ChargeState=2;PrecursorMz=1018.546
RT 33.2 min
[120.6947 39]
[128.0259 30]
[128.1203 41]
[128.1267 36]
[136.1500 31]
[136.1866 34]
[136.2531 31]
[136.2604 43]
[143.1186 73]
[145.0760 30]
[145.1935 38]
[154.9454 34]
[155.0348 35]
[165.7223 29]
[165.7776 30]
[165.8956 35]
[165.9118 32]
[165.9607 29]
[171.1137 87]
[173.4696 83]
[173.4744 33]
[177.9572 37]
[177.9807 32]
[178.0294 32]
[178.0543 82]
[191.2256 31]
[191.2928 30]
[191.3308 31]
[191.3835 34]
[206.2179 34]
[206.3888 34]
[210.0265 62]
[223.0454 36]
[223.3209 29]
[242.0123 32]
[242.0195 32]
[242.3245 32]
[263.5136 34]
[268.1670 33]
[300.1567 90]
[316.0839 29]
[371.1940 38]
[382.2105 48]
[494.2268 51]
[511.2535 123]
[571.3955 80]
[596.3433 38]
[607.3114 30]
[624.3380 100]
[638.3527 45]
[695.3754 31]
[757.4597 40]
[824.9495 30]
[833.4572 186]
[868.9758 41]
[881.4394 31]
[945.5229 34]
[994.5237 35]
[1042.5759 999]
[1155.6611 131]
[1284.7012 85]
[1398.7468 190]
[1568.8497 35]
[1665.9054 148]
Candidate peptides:
#1 GIEAPGINEIPGMADAIVLR: 99%
Mods: none | Formula: C89H150N24O28S | Backbone bonds with an ion: 11 of 19 | Residues whose order the peaks leave open: G1-I2, G6-I7, G12-M13, A14-D15, A16-R20
Annotated peaks:
571.40,y5
757.46,y7 +AD
945.52,y9 +GM
1042.58,y10 +P
1155.66,y11 +I
1284.70,y12 +E
1398.75,y13 +N
1568.85,y15 +GI
1665.91,y16 +P
833.46,y16++
868.98,y17++ +A
171.11,b2 +GI
300.16,b3 +E
371.19,b4 +A
638.35,b7 +PGI
881.44,b9 +NE
994.52,b10 +I
824.95,y16-NH3++
143.12,a2
268.17,int(PGI)
382.21,int(PGIN)
511.25,int(PGINE)
624.34,int(PGINEI)

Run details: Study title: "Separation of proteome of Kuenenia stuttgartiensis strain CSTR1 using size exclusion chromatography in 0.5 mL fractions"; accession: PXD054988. The analysed material came from Candidatus Kuenenia stuttgartensis. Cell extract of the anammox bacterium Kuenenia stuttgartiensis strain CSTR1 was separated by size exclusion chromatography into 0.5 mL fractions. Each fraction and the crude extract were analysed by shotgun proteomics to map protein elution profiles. Conditions of this sample: run type: fraction series; strain: CSTR1; material: cell extract; extract: size exclusion fraction F3 (0.5 mL); fraction: F3. The proteins underwent trypsin digestion. The measurements used Orbitrap Fusion as the mass spectrometer and HCD for fragmentation.